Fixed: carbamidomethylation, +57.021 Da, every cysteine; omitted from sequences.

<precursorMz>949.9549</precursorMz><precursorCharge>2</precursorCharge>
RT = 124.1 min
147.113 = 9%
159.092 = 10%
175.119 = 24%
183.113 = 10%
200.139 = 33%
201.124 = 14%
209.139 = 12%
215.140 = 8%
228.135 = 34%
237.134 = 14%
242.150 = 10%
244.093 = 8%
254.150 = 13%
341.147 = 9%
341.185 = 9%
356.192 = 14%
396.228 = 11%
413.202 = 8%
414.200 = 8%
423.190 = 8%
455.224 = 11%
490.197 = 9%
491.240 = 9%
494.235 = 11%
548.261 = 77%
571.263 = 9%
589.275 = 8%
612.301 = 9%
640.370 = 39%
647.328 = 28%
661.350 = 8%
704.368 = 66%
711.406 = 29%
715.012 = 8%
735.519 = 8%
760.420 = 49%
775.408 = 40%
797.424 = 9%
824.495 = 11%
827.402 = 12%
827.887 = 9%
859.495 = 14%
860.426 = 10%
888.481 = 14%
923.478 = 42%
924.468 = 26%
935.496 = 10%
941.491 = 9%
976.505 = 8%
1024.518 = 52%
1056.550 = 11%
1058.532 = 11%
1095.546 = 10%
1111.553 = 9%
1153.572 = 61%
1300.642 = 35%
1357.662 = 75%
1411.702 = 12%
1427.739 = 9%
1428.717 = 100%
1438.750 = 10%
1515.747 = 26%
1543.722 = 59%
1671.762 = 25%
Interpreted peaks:
- y(13), 1428.717
- y(5), 548.261
- y(12), 1357.662
- y(10), 1153.572
- y(14), 1543.722
- y(9), 1024.518
- y(7), 760.420
- y(8), 923.478
- y(11), 1300.642
- b(2), 228.135
- a(2), 200.139
- y(6), 647.328
- y(15), 1671.762
- y(1), 175.119
- b(3), 356.192
- y(15)-H2O^2+, 827.402
- internal LQ, 242.150
- y(15)-NH3^2+, 827.887
- y(4), 491.240
- internal QD, 244.093
What it could be:
- NLQDAGFETYLVGGCVR (prob. 99%)
Formula: C82H127N23O27S | Intensity explained: 55% | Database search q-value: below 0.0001 | Neutral mass: 1897.895 Da | Order taken from the database: N1-L2, G14-V16

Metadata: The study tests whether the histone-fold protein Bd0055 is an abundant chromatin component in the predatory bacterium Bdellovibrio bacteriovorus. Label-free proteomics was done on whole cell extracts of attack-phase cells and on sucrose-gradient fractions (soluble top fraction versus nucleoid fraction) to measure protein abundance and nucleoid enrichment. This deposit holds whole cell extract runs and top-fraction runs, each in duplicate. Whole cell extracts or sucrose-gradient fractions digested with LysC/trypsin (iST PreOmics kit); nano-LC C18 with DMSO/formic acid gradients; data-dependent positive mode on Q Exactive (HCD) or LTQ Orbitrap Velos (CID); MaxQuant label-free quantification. Sample details: organism: Bdellovibrio bacteriovorus; material: cells; extract: whole cell extract; method: Q Exactive, HCD, 120 min gradient. Proteins were proteolysed with trypsin. Fragmentation by HCD.